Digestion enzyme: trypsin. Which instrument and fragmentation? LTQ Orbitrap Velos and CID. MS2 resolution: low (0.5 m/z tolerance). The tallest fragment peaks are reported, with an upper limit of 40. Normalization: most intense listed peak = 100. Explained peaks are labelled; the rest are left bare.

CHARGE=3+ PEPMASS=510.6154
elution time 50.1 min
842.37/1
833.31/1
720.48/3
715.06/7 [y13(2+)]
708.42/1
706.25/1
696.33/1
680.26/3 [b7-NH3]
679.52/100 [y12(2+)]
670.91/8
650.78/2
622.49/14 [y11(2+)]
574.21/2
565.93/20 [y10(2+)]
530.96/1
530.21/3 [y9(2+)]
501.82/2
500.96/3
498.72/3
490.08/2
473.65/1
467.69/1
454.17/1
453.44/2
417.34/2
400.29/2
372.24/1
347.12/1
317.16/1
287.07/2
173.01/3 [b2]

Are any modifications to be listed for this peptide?
No, none.

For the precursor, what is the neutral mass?
Evaluating 3 × (m/z − 1.00728) gives 1528.824 Da.

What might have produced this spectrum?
{"TANIALLHYTDGIK": "very strong"}

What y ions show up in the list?
y9, y10, y11, y12 and y13.